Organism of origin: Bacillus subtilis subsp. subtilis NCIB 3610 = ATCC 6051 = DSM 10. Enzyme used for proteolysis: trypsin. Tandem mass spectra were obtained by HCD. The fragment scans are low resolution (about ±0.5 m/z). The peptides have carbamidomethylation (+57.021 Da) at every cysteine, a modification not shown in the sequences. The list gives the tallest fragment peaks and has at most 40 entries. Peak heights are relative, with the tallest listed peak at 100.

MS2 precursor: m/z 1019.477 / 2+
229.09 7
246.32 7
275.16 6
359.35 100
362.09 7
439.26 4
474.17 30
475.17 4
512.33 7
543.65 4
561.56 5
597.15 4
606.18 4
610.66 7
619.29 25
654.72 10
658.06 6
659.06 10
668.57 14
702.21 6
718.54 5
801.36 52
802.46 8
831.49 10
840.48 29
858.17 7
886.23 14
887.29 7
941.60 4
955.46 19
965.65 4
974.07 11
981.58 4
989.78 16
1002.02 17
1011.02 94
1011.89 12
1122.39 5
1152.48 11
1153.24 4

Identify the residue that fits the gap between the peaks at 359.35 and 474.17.
Here the gap is 114.82, a match for aspartate (D) with its residue mass of 115.03.

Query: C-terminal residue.
The residue is arginine (R).

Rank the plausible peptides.
* RYYGGCEHVDVVEDIAR, near certain

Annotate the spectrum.
y3 at 359.35 | y4 at 474.17 | y6 at 702.21 | y7 at 801.36 | y10 at 1152.48 | b5 at 597.15 | b7 at 886.23 | b9 at 1122.39 | b10²⁺ at 619.29 | b14²⁺ at 840.48 | y2-NH3 at 229.09 | y4+i at 475.17 | y7+i at 802.46 | b7+i at 887.29